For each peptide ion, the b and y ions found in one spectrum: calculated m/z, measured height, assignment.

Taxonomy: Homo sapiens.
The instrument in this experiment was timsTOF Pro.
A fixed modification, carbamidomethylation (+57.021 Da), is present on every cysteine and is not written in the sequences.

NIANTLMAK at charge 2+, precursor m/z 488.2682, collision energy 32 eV
349.19	1.00 <y3>
462.27	0.57 <y4>
563.32	0.90 <y5>
677.37	0.35 <y6>
748.40	0.79 <y7>
758.39	0.88 <b7>

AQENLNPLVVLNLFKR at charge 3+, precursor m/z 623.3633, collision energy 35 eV
329.15	0.49 <b3>
443.19	0.43 <b4>
445.28	0.36 <y7(2+)>
450.28	0.38 <y3>
556.27	0.45 <b5>
599.89	0.55 <y10(2+)>
670.32	0.22 <b6>
677.41	1.00 <y5>
713.45	0.79 <y12(2+)>
790.49	0.48 <y6>
834.99	0.19 <y14(2+)>
880.45	0.49 <b8>
889.56	0.87 <y7>
979.52	0.21 <b9>
988.63	0.66 <y8>
1101.71	0.21 <y9>
1198.77	0.26 <y10>
1312.81	0.14 <y11>

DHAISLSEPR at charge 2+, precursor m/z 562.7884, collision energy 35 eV
253.09	0.31 <b2>
272.17	0.57 <y2>
324.13	0.37 <b3>
437.21	0.22 <b4>
488.25	0.56 <y4>
601.33	0.30 <y5>
637.33	0.03 <b6>
688.36	1.00 <y6>
801.45	0.67 <y7>
872.48	0.93 <y8>

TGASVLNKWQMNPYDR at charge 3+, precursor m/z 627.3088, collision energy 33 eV
317.15	0.74 <b4>
416.21	0.47 <b5>
550.26	1.00 <y4>
664.30	0.71 <y5>
676.31	0.51 <y10(2+)>
732.86	0.39 <y11(2+)>
771.44	0.54 <b8>
795.35	0.25 <y6>
825.91	0.52 <y13(2+)>
923.40	0.31 <y7>
1109.48	0.85 <y8>

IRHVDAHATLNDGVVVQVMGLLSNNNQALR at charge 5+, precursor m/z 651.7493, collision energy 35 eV
415.23	0.79 <b7(2+)>
450.74	1.00 <b8(2+)>
487.30	0.29 <y4>
506.32	0.46 <b4>
601.34	0.44 <y5>
692.38	0.54 <b6>
700.86	0.73 <b13(2+)>
715.38	0.46 <y13(2+)>
715.38	0.26 <y6>
750.39	0.17 <b14(2+)>
779.41	0.69 <y14(2+)>
799.92	0.50 <b15(2+)>
829.43	0.62 <y7>
829.44	0.14 <b7>
916.46	0.28 <y8>
1001.53	0.06 <b9>
1029.54	0.46 <y9>
1557.82	0.45 <y14>

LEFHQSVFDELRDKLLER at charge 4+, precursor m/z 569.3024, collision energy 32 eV
390.20	0.38 <b3>
417.25	0.83 <y3>
521.82	1.00 <y8(2+)>
586.34	0.66 <y9(2+)>
643.86	0.45 <y10(2+)>
658.42	0.53 <y5>
717.39	0.59 <y11(2+)>
773.45	0.39 <y6>
810.44	0.45 <y13(2+)>
872.94	0.36 <b14(2+)>
874.47	0.52 <y14(2+)>
943.00	0.52 <y15(2+)>

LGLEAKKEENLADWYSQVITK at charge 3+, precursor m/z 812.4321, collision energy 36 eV
248.16	0.39 <y2>
284.20	0.04 <b3>
361.24	0.38 <y3>
413.24	0.14 <b4>
484.28	0.41 <b5>
499.78	0.30 <b9(2+)>
512.78	0.43 <y8(2+)>
556.80	0.41 <b10(2+)>
588.37	0.33 <y5>
612.37	0.21 <b6>
613.34	0.61 <b11(2+)>
648.86	1.00 <b12(2+)>
675.40	0.23 <y6>
706.38	0.42 <b13(2+)>
799.41	0.39 <b14(2+)>
838.47	0.27 <y7>
869.51	0.14 <b8>
912.46	0.35 <y15(2+)>
998.55	0.18 <b9>
1012.03	0.24 <y17(2+)>
1024.55	0.23 <y8>
1038.03	0.71 <b18(2+)>
1094.57	0.37 <b19(2+)>
1112.59	0.10 <b10>
1139.57	0.18 <y9>
1210.61	0.22 <y10>